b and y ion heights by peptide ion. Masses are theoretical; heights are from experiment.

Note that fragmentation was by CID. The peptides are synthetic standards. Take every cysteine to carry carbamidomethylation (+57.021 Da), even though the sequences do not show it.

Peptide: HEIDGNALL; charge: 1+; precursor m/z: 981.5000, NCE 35
316.223	1	y3
380.193	6	b3
487.287	2	y5
495.220	20	b4
552.241	3	b5
602.314	1	y6
666.284	15	b6
715.398	8	y7
737.321	49	b7
844.441	3	y8
850.405	100	b8

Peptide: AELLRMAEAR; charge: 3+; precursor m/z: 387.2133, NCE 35
175.119	24	y1
188.103	1	y3^2
201.087	23	b2
246.156	2	y2
289.142	1	y5^2
292.182	1	b5^2
314.171	5	b3
357.702	3	b6^2
367.192	4	y6^2
375.199	15	y3
393.221	1	b7^2
423.734	28	y7^2
427.255	1	b4
446.236	2	y4
457.742	10	b8^2
480.276	100	y8^2
493.260	1	b9^2
544.798	8	y9^2
577.276	1	y5
583.356	1	b5
714.397	1	b6
785.434	1	b7
914.476	1	b8

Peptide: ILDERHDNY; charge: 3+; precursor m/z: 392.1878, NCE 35
182.081	2	y1
227.175	4	b2
296.124	1	y2
314.177	1	b5^2
342.202	3	b3
352.659	1	y5^2
411.151	1	y3
417.180	8	y6^2
440.220	2	b7^2
471.245	1	b4
474.694	39	y7^2
497.241	18	b8^2
531.236	100	y8^2
548.210	1	y4
627.346	1	b5
704.311	1	y5
764.405	1	b6
833.354	1	y6
948.381	1	y7

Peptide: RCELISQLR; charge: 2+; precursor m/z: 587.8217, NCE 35
175.119	22	y1
252.150	2	y4^2
280.136	1	b4^2
288.203	8	y2
308.692	1	y5^2
317.139	8	b2
365.235	3	y6^2
416.262	6	y3
444.224	3	b7^2
446.182	56	b3
500.766	19	b8^2
503.294	29	y4
559.266	55	b4
616.378	24	y5
672.350	100	b5
729.462	94	y6
759.382	22	b6
858.504	37	y7
887.440	85	b7
1000.524	76	b8
1018.535	82	y8

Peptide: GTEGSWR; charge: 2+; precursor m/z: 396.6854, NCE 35
159.076	33	b2
175.119	19	y1
253.130	2	y4^2
288.119	29	b3
317.651	35	y5^2
345.140	6	b4
361.198	19	y2
368.175	100	y6^2
432.173	6	b5
448.230	14	y3
505.252	79	y4
618.252	5	b6
634.294	80	y5

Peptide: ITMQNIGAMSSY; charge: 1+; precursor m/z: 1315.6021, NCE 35
474.238	4	b4
487.186	5	y4
558.223	1	y5
588.281	9	b5
615.244	4	y6
701.365	26	b6
728.328	11	y7
758.387	4	b7
829.424	23	b8
842.371	12	y8
960.464	34	b9
970.430	10	y9
1047.496	20	b10
1101.470	7	y10
1134.528	100	b11
1202.518	1	y11

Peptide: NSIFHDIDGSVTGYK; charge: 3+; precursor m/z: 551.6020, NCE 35
184.102	1	y3^2
202.082	8	b2
234.626	1	y4^2
284.160	2	y5^2
310.176	1	y2
315.166	13	b3
327.676	1	y6^2
356.187	4	y7^2
357.664	2	b6^2
367.198	6	y3
414.206	7	b7^2
468.245	20	y4
470.243	2	y9^2
471.719	9	b8^2
500.230	3	b9^2
543.746	2	b10^2
567.314	11	y5
593.280	3	b11^2
596.286	6	y11^2
599.294	1	b5
643.804	3	b12^2
654.346	4	y6
669.820	93	y12^2
672.315	1	b13^2
711.367	16	y7
714.321	3	b6
726.362	100	y13^2
753.847	1	b14^2
769.878	17	y14^2
826.394	21	y8
827.405	14	b7
939.478	2	y9
942.432	2	b8
999.453	1	b9
1054.505	1	y10
1086.485	1	b10
1185.553	1	b11
1191.564	1	y11
1338.632	1	y12

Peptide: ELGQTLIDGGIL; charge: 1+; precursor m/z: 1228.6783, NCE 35
428.214	1	b4
529.262	1	b5
587.340	2	y6
642.346	7	b6
700.424	3	y7
755.430	13	b7
801.472	5	y8
870.457	16	b8
927.478	3	b9
929.530	1	y9
984.500	30	b10
986.552	7	y10
1097.584	100	b11
1099.636	1	y11

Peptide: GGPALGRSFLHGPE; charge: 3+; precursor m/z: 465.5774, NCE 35
148.060	3	y1
212.103	5	b3
220.100	1	y4^2
245.113	3	y2
283.140	12	b4
302.135	3	y3
305.177	5	b7^2
348.693	4	b8^2
350.177	1	y6^2
393.693	5	y7^2
396.224	46	b5
422.227	13	b9^2
439.194	2	y4
453.246	3	b6
471.743	1	y8^2
478.769	1	b10^2
500.254	100	y9^2
547.299	3	b11^2
552.278	10	y5
556.796	77	y10^2
592.315	32	y11^2
609.347	1	b7
624.336	7	b13^2
640.841	50	y12^2
669.352	1	y13^2
696.379	2	b8
699.346	2	y6
786.378	3	y7
843.447	1	b9
942.479	1	y8
1112.585	1	y10

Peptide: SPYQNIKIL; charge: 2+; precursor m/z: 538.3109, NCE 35
185.092	4	b2
245.186	26	y2
300.708	1	y5^2
348.155	5	b3
364.737	1	y6^2
373.281	25	y3
416.222	11	b7^2
446.269	31	y7^2
472.764	100	b8^2
476.214	9	b4
486.365	5	y4
494.795	18	y8^2
590.257	6	b5
600.408	15	y5
703.341	45	b6
728.466	11	y6
831.436	65	b7
891.530	13	y7
944.520	19	b8
988.583	1	y8

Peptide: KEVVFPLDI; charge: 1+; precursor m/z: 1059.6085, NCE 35
357.213	6	b3
360.213	1	y3
456.282	6	b4
457.266	28	y4
603.350	100	b5
604.334	48	y5
700.403	4	b6
703.403	3	y6
802.471	2	y7
813.487	25	b7
928.514	69	b8
931.513	2	y8

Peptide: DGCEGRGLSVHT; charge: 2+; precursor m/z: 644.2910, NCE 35
257.124	15	y2
307.169	1	y6^2
333.086	3	b3
338.129	3	b6^2
356.193	2	y3
385.219	1	y7^2
413.730	2	y8^2
423.182	1	b8^2
443.225	5	y4
462.129	2	b4
478.251	1	y9^2
516.232	2	b10^2
519.150	1	b5
556.309	6	y5
558.267	4	y10^2
584.762	100	b11^2
586.777	71	y11^2
613.330	27	y6
675.252	4	b6
732.273	1	b7
769.432	2	y7
826.453	8	y8
845.357	15	b8
932.389	10	b9
955.496	3	y9
1031.458	82	b10
1115.526	1	y10
1168.516	1	b11

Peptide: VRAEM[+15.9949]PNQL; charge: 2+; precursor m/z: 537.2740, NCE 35
256.177	2	b2
260.160	2	y2
302.150	1	b5^2
327.214	1	b3
350.676	1	b6^2
374.203	1	y3
407.697	5	b7^2
456.257	5	b4
471.256	100	y4
471.727	100	b8^2
487.740	1	y8^2
603.292	39	b5
618.292	4	y5
700.345	1	b6
747.334	1	y6
814.388	8	b7
818.371	3	y7
942.446	2	b8
974.472	1	y8